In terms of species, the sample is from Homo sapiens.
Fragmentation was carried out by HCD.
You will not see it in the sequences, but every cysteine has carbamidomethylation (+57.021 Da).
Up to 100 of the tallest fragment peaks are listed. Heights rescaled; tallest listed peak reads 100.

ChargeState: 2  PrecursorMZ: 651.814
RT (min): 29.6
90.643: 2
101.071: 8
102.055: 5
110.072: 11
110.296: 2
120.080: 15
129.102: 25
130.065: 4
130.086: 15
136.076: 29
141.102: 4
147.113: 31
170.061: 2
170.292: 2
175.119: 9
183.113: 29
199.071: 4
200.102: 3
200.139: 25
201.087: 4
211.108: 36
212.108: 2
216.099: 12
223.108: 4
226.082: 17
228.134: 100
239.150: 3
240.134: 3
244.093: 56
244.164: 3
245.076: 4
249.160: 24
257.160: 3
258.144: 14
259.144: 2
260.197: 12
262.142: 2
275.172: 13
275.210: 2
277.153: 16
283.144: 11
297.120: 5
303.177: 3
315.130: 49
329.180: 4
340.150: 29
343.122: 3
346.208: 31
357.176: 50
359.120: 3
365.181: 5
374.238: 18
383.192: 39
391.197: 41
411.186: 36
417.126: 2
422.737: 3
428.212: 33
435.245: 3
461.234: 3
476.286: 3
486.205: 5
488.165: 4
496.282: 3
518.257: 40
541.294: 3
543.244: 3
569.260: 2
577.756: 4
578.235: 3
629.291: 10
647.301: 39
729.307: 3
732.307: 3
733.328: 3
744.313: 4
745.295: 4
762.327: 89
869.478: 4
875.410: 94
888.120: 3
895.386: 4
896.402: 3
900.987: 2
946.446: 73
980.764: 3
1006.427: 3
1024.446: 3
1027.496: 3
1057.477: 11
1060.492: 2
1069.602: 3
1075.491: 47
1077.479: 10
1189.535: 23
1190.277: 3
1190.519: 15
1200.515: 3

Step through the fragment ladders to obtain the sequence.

The precursor's neutral mass is 1301.613 Da, given m/z 651.814 and charge 2+.

y-ion ladder, read starting at the C-terminus, from H2O plus a proton (19.018):
y1 147.113: +128.095 = K
y2 275.172: +128.059 = Q
y3 346.208: +71.036 = A
y4 461.234: +115.026 = D
y5 518.257: +57.023 = G
y6 647.301: +129.044 = E
y7 762.327: +115.026 = D
y8 875.410: +113.083 = L/I
y9 946.446: +71.036 = A
y10 1075.491: +129.045 = E
y11 1189.535: +114.044 = N
MH+ - last y ion: 113.09 = L/I

From the N-terminus, the b series, with one proton (1.007) as its origin:
b2 228.134: +227.127 = a gap that fits A + R, or L/I + N, or Q + V (order open)
b3 357.176: +129.042 = E
b4 428.212: +71.036 = A
b5 541.294: +113.082 = L/I

The matching sequence is INEALDEGDAQK, which has a calculated mass of 1301.610 Da. The mass differences alone cannot distinguish L from I.

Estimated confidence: 99%
Matched peaks: 228.134 b2+ | 875.410 y8+ | 762.327 y7+ | 946.446 y9+ | 244.093 int NE | 357.176 b3+ | 315.130 int NEA | 1075.491 y10+ | 518.257 y5+ | 647.301 y6+ | 211.108 b2-NH3+ | 411.186 b4-NH3+ | 428.212 b4+ | 147.113 y1+ | 346.208 y3+ | 340.150 b3-NH3+ | 129.102 y1-H2O+ | 200.139 a2+ | 1189.535 y11+ | 226.082 int NE-H2O | 130.086 y1-NH3+ | 258.144 y2-NH3+ | 275.172 y2+ | 216.099 int NE-CO | 1057.477 y10-H2O+ | 629.291 y6-H2O+ | 101.071 Q immonium | 297.120 int NEA-H2O | 102.055 E immonium | 245.076 int DE | 744.313 y7-H2O+ | 201.087 int EA | 329.180 a3+ | 745.295 y7-NH3+ | 461.234 y4+ | 541.294 b5+ | 257.160 y2-H2O+ | 200.102 int AQ | 417.126 int DEGD